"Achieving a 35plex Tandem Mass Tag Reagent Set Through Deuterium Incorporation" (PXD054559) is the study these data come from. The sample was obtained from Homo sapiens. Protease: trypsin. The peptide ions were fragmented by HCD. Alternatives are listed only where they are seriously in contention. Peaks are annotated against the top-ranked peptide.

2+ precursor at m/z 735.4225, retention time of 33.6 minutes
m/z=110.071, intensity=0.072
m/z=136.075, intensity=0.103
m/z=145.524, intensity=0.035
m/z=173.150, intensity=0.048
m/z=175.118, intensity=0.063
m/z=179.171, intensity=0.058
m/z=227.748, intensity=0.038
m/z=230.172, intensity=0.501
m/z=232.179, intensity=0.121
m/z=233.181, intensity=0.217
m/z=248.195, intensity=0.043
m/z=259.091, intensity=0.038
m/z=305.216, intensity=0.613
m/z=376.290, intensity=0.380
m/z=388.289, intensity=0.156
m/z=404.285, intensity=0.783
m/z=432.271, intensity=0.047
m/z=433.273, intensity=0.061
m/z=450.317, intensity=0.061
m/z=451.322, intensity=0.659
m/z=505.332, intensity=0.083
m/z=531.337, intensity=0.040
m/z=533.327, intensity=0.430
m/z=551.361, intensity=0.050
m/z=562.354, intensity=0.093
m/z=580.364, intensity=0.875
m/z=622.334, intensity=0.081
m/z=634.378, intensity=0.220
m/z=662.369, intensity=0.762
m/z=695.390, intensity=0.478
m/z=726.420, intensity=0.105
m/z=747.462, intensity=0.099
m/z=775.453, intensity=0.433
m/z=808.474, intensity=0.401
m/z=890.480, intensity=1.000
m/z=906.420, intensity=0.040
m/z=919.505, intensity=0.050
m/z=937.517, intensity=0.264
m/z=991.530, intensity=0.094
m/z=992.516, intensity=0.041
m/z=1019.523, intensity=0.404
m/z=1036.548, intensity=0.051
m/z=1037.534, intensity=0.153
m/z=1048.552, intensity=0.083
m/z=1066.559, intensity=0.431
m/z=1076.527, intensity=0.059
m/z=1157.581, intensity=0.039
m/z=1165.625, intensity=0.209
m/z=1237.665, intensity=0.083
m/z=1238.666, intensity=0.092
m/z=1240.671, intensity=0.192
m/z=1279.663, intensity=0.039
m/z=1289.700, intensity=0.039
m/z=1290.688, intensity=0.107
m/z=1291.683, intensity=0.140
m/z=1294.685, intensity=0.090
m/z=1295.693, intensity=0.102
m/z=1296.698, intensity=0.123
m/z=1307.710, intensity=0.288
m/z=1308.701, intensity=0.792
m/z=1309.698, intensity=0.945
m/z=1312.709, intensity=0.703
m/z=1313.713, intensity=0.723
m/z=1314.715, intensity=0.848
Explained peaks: 451.322 = y1 +K(+304.21) | 580.364 = y2 +E | 695.390 = y3 +D | 808.474 = y4 +L | 937.517 = y5 +E | 1066.559 = y6 +E | 404.285 = b1 +(+304.21)-V | 533.327 = b2 +E | 662.369 = b3 +E | 775.453 = b4 +L | 890.480 = b5 +D | 1019.523 = b6 +E | 562.354 = y2-H2O | 919.505 = y5-H2O | 1048.552 = y6-H2O | 376.290 = a1 | 505.332 = a2 | 634.378 = a3 | 747.462 = a4 | 991.530 = a6 | 726.420 = prec-H2O++ | 259.091 = int(EE) | 305.216 = intact tag
Top hit: (+304.21)-VEELDEK(+304.21)
ID confidence: 99%
Lower-ranked matches: none
Modifications: a TMTpro tag on the N-terminus and a TMTpro tag on K7
Chemical formula: C52[13C]14H110N10[15N]4O22
Monoisotopic mass: 1468.8270 Da
Precursor mass error: +2.3 ppm
Protein match: Neuralized-like protein 4 (NEURL4, Q96JN8)
Protein positions: 960-966
Neutral mass: 1468.830 Da